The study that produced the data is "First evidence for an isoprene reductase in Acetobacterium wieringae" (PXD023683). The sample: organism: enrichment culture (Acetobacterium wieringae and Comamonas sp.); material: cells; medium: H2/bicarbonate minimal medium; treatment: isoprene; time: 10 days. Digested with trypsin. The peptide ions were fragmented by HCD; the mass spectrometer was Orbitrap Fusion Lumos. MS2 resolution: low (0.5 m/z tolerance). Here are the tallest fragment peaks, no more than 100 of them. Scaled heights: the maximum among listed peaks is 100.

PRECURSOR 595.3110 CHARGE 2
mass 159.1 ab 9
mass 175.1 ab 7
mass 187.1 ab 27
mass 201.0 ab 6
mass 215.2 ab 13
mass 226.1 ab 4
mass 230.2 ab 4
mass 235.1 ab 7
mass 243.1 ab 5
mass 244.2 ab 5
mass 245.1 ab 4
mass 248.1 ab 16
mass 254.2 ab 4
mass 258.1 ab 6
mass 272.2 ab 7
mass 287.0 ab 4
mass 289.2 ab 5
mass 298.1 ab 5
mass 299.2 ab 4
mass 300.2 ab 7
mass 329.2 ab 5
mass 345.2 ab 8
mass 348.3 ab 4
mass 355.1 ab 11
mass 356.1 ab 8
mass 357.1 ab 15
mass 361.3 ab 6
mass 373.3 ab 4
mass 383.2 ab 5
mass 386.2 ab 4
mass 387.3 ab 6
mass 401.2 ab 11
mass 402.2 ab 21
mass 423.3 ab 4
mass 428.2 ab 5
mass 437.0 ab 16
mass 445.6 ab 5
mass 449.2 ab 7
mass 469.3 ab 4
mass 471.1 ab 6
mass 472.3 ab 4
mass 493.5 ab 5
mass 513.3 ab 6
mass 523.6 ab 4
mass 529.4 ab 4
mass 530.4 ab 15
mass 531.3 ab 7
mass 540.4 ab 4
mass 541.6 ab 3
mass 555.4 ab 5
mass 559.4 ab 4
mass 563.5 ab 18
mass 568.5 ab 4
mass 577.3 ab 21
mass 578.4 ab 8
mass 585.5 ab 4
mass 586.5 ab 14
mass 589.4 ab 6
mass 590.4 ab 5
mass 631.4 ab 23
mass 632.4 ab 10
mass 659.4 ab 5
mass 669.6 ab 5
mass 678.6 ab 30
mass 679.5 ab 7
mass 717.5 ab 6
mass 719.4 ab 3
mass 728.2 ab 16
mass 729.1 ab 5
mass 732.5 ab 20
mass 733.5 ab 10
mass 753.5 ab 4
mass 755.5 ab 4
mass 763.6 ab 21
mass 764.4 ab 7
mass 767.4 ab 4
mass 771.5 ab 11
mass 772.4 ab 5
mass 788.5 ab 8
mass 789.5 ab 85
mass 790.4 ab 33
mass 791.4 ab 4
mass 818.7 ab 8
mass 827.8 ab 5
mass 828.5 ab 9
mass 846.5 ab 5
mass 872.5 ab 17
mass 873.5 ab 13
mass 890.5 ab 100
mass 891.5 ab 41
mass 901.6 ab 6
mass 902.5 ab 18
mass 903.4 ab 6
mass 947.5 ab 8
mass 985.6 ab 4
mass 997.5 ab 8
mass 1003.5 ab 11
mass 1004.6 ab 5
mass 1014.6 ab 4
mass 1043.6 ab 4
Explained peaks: 175.1 y1 +R; 345.2 y3 +GL; 402.2 y4 +G; 530.4 y5 +Q; 631.4 y6 +T; 732.5 y7 +T; 789.5 y8 +G; 890.5 y9 +T; 1003.5 y10 +I; 187.1 b2 +GE; 300.2 b3 +I; 401.2 b4 +T; 559.4 b6 +GT; 788.5 b8 +TQ; 902.5 b10 +GG; 513.3 y5-NH3; 771.5 y8-H2O; 872.5 y9-H2O; 985.6 y10-H2O; 383.2 b4-H2O; 828.5 b9-NH3; 997.5 b11-H2O; 159.1 a2; 272.2 a3; 373.3 a4; 586.5 parent-H2O²⁺; 632.4 y6 iso1; 733.5 y7 iso1; 790.4 y8 iso1; 891.5 y9 iso1; 903.4 b10 iso1; 1004.6 y10 iso1
Leading candidate: GEITGTTQGGLR 99%
Modified residues: none
Monoisotopic mass: 1188.6099 Da
Error: -2.0 ppm
Share of listed intensity explained: 54%
Cleavages seen: 10 of 11
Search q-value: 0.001